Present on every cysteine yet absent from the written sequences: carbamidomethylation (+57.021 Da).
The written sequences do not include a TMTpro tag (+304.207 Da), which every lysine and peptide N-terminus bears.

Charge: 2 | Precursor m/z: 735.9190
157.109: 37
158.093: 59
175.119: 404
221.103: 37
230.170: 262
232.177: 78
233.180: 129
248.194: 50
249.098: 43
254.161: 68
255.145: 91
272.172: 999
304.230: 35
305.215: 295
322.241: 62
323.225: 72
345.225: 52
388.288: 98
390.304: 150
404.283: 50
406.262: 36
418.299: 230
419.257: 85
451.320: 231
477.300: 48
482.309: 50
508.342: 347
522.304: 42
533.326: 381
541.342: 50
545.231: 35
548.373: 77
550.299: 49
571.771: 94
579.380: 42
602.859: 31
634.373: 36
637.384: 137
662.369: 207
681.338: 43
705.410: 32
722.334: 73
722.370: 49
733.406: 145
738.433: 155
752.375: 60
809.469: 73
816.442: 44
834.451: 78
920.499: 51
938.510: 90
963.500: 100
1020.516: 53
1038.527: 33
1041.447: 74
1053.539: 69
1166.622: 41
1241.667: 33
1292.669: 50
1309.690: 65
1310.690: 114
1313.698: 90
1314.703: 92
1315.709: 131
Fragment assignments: 451.32: y1+, 508.34: y2+, 637.38: y3+, 738.43: y4+, 809.47: y5+, 938.51: y6+, 1053.54: y7+, 418.30: b1+, 533.33: b2+, 662.37: b3+, 733.41: b4+, 834.45: b5+, 963.50: b6+, 1020.52: b7+, 920.50: y6-H2O+, 816.44: b5-H2O+, 390.30: a1+, 634.37: a3+, 705.41: a4+, 305.22: whole tag
Top candidate: LDEATEGK
Confidence in the match: confident
Elemental formula: C51[13C]14H109N11[15N]4O22 | Calculated mass: 1469.8223 Da | Mass error: +0.8 ppm | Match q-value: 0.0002 | Taxon: Rattus norvegicus | Measured neutral mass: 1469.823 Da | Residues the ladder does not order: none

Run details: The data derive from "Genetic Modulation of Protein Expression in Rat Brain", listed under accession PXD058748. The biological material was derived from Rattus norvegicus. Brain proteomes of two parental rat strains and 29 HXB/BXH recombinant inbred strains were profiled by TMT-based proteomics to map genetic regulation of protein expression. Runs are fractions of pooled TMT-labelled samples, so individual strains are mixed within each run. Sample details: material: whole brain. Proteins were cut into peptides with trypsin. The spectra come from Orbitrap Fusion, and fragmentation was by HCD.